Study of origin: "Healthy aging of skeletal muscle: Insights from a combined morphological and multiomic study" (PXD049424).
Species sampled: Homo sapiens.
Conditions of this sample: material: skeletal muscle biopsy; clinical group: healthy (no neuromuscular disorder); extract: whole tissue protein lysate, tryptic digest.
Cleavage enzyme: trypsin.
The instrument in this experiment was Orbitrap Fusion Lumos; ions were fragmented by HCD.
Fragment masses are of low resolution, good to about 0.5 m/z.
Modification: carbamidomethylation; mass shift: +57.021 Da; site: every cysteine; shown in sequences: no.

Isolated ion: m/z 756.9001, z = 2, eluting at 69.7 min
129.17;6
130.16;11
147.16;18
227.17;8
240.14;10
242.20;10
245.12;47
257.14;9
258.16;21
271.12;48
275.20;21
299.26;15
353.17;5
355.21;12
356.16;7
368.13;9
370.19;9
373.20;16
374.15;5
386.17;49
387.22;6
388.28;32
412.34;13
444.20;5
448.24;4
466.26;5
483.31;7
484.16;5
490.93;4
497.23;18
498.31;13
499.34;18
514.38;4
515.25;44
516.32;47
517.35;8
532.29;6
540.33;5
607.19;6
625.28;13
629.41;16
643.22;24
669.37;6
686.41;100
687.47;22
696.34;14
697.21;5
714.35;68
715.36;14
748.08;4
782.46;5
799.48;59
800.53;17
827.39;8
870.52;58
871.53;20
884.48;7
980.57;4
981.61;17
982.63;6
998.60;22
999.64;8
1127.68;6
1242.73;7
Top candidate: [Formyl]-IEDEQALGIQLQK
Match confidence: highly likely, 85%
Modifications: formylation on the N-terminus
Chemical formula: C65H109N17O24
Precursor mass error: +1.7 ppm
Matched intensity: 80%
Bonds covered: 11 of 12
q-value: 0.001
From protein: Myosin-2 (MYH2, Q9UKX2)
Protein's organism: Homo sapiens
Neutral mass: 1511.786 Da
Fragment annotation:
  129.17 y_1-H2O
  130.16 y_1-NH3
  147.16 y_1
  257.14 y_2-H2O
  258.16 y_2-NH3
  271.12 b_2
  275.20 y_2
  368.13 b_3-H2O
  370.19 y_3-H2O
  386.17 b_3
  387.22 b_3 isotope
  388.28 y_3
  497.23 b_4-H2O
  499.34 y_4-NH3
  515.25 b_4
  516.32 y_4
  517.35 y_4 isotope
  625.28 b_5-H2O
  629.41 y_5
  643.22 b_5
  669.37 y_6-NH3
  686.41 y_6
  687.47 y_6 isotope
  696.34 b_6-H2O
  714.35 b_6
  715.36 b_6 isotope
  748.08 p-H2O++
  782.46 y_7-NH3
  799.48 y_7
  800.53 y_7 isotope
  827.39 b_7
  870.52 y_8
  871.53 y_8 isotope
  884.48 b_8
  981.61 y_9-NH3
  982.63 y_9-NH3 isotope
  998.60 y_9
  999.64 y_9 isotope
  1127.68 y_10
  1242.73 y_11